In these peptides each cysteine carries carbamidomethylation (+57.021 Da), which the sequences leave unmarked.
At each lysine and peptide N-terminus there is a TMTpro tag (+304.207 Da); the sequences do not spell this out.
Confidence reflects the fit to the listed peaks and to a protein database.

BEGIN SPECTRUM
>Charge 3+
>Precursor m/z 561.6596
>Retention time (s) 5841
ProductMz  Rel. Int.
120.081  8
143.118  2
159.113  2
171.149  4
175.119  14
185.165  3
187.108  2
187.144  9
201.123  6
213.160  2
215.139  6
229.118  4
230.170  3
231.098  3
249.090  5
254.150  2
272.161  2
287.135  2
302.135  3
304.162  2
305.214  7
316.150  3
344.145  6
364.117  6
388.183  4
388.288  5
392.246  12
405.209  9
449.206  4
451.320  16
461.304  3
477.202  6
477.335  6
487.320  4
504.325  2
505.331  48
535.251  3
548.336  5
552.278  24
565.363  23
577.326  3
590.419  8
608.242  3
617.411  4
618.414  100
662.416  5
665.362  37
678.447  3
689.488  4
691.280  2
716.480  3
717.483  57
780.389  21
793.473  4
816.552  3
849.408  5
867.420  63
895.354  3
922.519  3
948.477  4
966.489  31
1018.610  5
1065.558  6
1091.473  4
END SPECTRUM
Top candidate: SLLVVSDLFTER (firm)
Mods: only the fixed ones
Error: -0.3 ppm
Backbone bonds with an ion: 11 of 11
From protein: Huntingtin (Htt, G3V9P7)
Protein positions: 2703-2714
Precursor neutral mass: 1681.957 Da
Matched peaks: 175.12 y(1), 304.16 y(2), 405.21 y(3), 552.28 y(4), 665.36 y(5), 780.39 y(6), 867.42 y(7), 966.49 y(8), 1065.56 y(9), 392.25 b(1), 505.33 b(2), 618.41 b(3), 717.48 b(4), 816.55 b(5), 1018.61 b(7), 287.14 y(2)-17, 388.18 y(3)-17, 535.25 y(4)-17, 849.41 y(7)-18, 948.48 y(8)-18, 487.32 b(2)-18, 477.34 a(2), 590.42 a(3), 689.49 a(4), 159.11 internal VS-28, 185.17 internal LV-28, 187.11 internal VS, 201.12 internal DL-28, 213.16 internal LV, 229.12 internal DL, 231.10 internal TE, 302.14 internal VSD, 316.15 internal SDL, 120.08 imm. F, 305.21 tag ion

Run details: Material from Rattus norvegicus was analysed. Sample details: material: hippocampus; time: young adult (8 weeks old at start); tmt mix: ethanol gavage and water gavage rats; fraction: 12. Proteolytic enzyme: trypsin. Spectra were acquired on Q Exactive HF.